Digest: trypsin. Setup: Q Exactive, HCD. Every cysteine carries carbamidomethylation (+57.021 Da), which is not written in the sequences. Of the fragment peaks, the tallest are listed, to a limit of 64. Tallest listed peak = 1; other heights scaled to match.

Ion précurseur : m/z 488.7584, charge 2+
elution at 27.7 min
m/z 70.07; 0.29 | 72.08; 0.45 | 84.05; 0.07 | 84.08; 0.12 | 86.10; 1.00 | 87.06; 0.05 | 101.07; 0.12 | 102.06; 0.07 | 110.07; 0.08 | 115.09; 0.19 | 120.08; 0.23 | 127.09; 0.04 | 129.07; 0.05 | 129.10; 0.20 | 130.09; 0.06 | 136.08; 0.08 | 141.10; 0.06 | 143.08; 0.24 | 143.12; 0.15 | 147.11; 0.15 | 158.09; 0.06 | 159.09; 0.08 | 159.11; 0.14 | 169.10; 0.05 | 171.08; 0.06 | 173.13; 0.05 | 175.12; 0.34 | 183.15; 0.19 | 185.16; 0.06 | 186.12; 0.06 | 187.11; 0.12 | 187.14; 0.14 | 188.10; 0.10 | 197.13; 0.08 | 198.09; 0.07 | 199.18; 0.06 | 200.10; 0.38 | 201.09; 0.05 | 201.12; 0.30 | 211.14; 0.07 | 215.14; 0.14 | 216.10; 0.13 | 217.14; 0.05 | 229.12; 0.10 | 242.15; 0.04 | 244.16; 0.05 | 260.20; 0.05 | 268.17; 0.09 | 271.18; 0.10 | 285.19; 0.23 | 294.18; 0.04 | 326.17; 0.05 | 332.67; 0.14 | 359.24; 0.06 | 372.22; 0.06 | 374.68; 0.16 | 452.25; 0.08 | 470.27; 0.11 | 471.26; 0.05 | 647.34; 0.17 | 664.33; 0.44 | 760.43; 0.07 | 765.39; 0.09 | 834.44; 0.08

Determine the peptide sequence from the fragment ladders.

The precursor's neutral mass is 975.502 Da, given m/z 488.7584 and charge 2+.

With water plus a proton (19.018) as the starting point, the y ladder from the C-terminus reads:
y1 147.11: +128.09 = K
y2 294.18: +147.07 = F
y4 452.25: +158.07 = perhaps A + S, or G + T (order unknown)
y6 664.33: +212.08 = perhaps D + P (order unknown)
y8 834.44: +170.11 = perhaps A + V, or G + L/I (order unknown)
From the final y ion to the whole peptide (MH+): 142.07 = maybe A + A

b ladder as read from the N-terminus, with a proton (1.007) as the base:
b2 143.08: +142.07 = maybe A + A
b3 200.10: +57.02 = G

Given the precursor mass, the b ion at 200.10 and the y ion at 664.33 break bonds that are 113.09 apart: L/I

Together the steps give [142.07]GL[212.08][158.07]FK, with each open stretch written as its mass. L is written for L/I.

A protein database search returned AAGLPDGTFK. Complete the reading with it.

- AA: calculated 142.074, observed 142.07
- PD: calculated 212.080, observed 212.08
- GT: calculated 158.069, observed 158.07
Peptide mass: 975.503 Da (calculated).

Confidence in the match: 0.99
Fragment assignments:
70.07 imm(P)
84.08 imm(K-NH3)
86.10 imm(L/I)
115.09 a2
120.08 imm(F)
129.10 y1-H2O
130.09 y1-NH3
143.08 b2
147.11 y1
200.10 b3
242.15 int. AGL
268.17 int. GLP
294.18 y2
326.17 int. LPD
332.67 y6 2+
452.25 y4
664.33 y6
834.44 y8